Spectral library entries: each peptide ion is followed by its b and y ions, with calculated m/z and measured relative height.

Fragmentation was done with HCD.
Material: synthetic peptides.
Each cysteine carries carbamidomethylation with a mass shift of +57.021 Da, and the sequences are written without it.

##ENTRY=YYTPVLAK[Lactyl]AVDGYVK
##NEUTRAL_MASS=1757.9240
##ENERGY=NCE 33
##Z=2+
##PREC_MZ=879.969
147.113		100 <y1>
246.181		4 <y2>
327.134		15 <b2>
409.245		18 <y3>
466.266		6 <y4>
581.293		8 <y5>
666.382		7 <y12^2>
680.361		7 <y6>
737.387		73 <b6>
751.398		9 <y7>
808.424		15 <b7>
1022.552		18 <y9>
1135.636		12 <y10>
1331.757		23 <y12>

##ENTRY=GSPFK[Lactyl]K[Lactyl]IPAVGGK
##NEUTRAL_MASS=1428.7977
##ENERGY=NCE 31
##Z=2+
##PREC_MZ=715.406
145.061		11 <b2>
147.113		34 <y1>
204.134		7 <y2>
242.114		8 <b3>
261.156		49 <y3>
321.203		1 <y7^2>
360.224		28 <y4>
389.182		5 <b4>
431.261		7 <y5>
451.753		4 <b7^2>
500.279		6 <b8^2>
521.319		9 <y9^2>
528.314		100 <y6>
589.298		8 <b5>
641.398		31 <y7>
642.353		2 <b12^2>
643.379		67 <y11^2>
789.414		17 <b6>
841.514		35 <y8>
902.498		4 <b7>
1041.630		5 <y9>
1070.588		1 <b9>
1169.656		5 <b10>
1188.699		10 <y10>

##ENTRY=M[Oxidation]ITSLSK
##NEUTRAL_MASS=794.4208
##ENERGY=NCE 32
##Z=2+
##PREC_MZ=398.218
147.113		52 <y1>
234.145		65 <y2>
261.127		24 <b2>
268.158		5 <y5^2>
324.700		1 <y6^2>
347.229		20 <y3>
362.174		16 <b3>
434.261		25 <y4>
535.309		100 <y5>
562.291		1 <b5>
648.393		19 <y6>
649.323		3 <b6>

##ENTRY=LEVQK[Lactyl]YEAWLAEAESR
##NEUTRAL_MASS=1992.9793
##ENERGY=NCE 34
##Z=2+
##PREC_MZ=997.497
175.119		59 <y1>
243.134		69 <b2>
262.151		20 <y2>
342.202		24 <b3>
391.194		12 <y3>
462.231		31 <y4>
591.273		9 <y5>
662.310		37 <y6>
775.394		40 <y7>
961.474		51 <y8>
962.483		28 <b7>
1032.511		52 <y9>
1033.520		24 <b8>
1161.553		62 <y10>
1324.617		100 <y11>
1524.733		40 <y12>
1652.792		9 <y13>

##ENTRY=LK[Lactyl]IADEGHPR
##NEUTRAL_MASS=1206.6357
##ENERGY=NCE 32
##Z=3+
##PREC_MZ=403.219
136.589		2 <y2^2>
175.119		66 <y1>
205.119		8 <y3^2>
233.630		22 <y4^2>
272.172		100 <y2>
298.151		13 <y5^2>
314.207		72 <b2>
355.664		27 <y6^2>
371.703		1 <b6^2>
391.183		45 <y7^2>
409.231		8 <y3>
427.292		20 <b3>
447.725		47 <y8^2>
466.252		28 <y4>
468.743		1 <b8^2>
498.329		7 <b4>
547.783		20 <y9^2>
595.295		22 <y5>
613.356		7 <b5>
710.322		75 <y6>
781.359		90 <y7>
799.420		2 <b7>
894.443		8 <y8>

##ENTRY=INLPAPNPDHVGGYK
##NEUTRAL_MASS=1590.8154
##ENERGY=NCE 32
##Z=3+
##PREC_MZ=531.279
147.113		8 <y1>
228.134		37 <b2>
262.147		3 <y5^2>
310.176		1 <y2>
330.677		1 <y6^2>
341.218		2 <b3>
388.190		1 <y7^2>
424.219		1 <y4>
436.717		2 <y8^2>
493.738		1 <y9^2>
523.287		7 <y5>
542.265		12 <y10^2>
577.783		3 <y11^2>
626.309		3 <y12^2>
660.346		2 <y6>
682.852		2 <y13^2>
720.404		100 <b7>
775.373		1 <y7>
872.426		9 <y8>
932.484		1 <b9>
986.469		1 <y9>
1083.522		5 <y10>
1154.559		1 <y11>

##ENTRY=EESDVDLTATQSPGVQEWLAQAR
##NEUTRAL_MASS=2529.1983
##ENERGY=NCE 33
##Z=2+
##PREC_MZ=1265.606
175.119		37 <y1>
246.156		10 <y2>
259.092		12 <b2>
374.215		15 <y3>
445.252		28 <y4>
558.336		16 <y5>
744.415		24 <y6>
873.458		16 <y7>
1001.516		30 <y8>
1254.659		100 <y11>
1341.691		51 <y12>
1469.750		25 <y13>
1570.797		30 <y14>
1641.834		27 <y15>
1742.882		21 <y16>

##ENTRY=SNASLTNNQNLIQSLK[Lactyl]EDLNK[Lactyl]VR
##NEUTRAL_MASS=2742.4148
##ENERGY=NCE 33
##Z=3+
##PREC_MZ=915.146
175.119		43 <y1>
202.082		30 <b2>
273.119		17 <b3>
274.187		22 <y2>
360.151		8 <b4>
473.235		6 <b5>
474.303		16 <y3>
573.312		8 <y8^2>
574.283		4 <b6>
588.346		32 <y4>
688.326		2 <b7>
701.430		39 <y5>
737.399		1 <y11^2>
802.369		2 <b8>
816.457		57 <y6>
930.428		5 <b9>
945.500		100 <y7>
1044.470		11 <b10>
1145.616		94 <y8>
1157.555		20 <b11>
1258.700		24 <y9>
1270.639		6 <b12>
1328.699		5 <y22^2>
1345.732		49 <y10>
1473.791		35 <y11>
1586.875		7 <y12>
1699.959		2 <y13>